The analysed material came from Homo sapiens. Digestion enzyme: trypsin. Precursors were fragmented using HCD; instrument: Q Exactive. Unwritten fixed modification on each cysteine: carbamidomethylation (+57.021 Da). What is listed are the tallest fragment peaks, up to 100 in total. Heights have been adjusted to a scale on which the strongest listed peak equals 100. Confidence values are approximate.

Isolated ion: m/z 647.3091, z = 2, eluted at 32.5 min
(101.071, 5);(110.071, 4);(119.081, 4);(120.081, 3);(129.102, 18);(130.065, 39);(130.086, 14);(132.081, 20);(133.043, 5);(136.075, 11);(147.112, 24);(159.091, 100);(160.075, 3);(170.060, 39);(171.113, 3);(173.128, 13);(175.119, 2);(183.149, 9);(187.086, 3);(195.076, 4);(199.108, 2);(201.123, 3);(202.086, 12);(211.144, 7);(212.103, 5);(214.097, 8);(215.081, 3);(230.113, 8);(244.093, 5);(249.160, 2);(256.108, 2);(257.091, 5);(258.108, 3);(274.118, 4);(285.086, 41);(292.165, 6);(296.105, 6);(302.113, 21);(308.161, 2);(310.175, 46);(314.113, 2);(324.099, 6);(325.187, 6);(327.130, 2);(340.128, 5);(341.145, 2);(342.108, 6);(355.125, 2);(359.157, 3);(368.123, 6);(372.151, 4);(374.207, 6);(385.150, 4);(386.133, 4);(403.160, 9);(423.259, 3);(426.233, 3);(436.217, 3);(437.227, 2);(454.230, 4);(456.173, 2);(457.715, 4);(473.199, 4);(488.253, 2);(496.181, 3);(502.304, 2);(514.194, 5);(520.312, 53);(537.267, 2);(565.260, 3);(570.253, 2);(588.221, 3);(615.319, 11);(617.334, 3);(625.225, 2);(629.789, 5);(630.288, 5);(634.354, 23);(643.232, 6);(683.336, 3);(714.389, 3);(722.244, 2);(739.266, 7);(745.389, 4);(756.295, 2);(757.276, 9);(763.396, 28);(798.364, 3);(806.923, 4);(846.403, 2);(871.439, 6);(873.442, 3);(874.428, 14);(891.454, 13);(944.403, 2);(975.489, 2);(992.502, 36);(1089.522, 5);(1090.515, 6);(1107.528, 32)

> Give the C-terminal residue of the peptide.
K = lysine.

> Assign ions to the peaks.
y1 +K at 147.11 | y2 +Y at 310.18 | y3 +I at 423.26 | y4 +P at 520.31 | y5 +N at 634.35 | y6 +E at 763.40 | y7 +Q at 891.45 | y8 +T at 992.50 | y9 +D at 1107.53 | b2 +WD at 302.11 | b3 +T at 403.16 | y1-H2O at 129.10 | y1-NH3 at 130.09 | y2-H2O at 292.17 | y4-H2O at 502.30 | y5-NH3 at 617.33 | y6-H2O at 745.39 | y7-H2O at 873.44 | y7-NH3 at 874.43 | y7-H2O^2+ at 437.23 | y9-H2O at 1089.52 | b3-H2O at 385.15 | b4-NH3 at 514.19 | b5-NH3 at 643.23 | b6-H2O at 756.30 | b6-NH3 at 757.28 | a2 at 274.12 | internal PI-CO at 183.15 | internal PI at 211.14 | internal NP at 212.10 | internal TQ at 230.11 | internal EN at 244.09 | internal QE at 258.11 | internal NPI at 325.19 | internal ENP at 341.15 | internal TQE at 359.16 | internal QEN at 372.15 | internal PIY at 374.21 | internal ENPI at 454.23 | internal TQEN at 473.20 | immonium Q at 101.07 | immonium Y at 136.08 | immonium W at 159.09

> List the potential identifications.
WDTQENPIYK
Confidence: high, 99%

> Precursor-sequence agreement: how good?
Expected m/z 647.3091; deviation -0.1 ppm.

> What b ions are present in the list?
b2 and b3.

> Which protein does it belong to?
Isoform 5 of Integrin beta-1 (ITGB1, P05556-5), residues 775 to 784.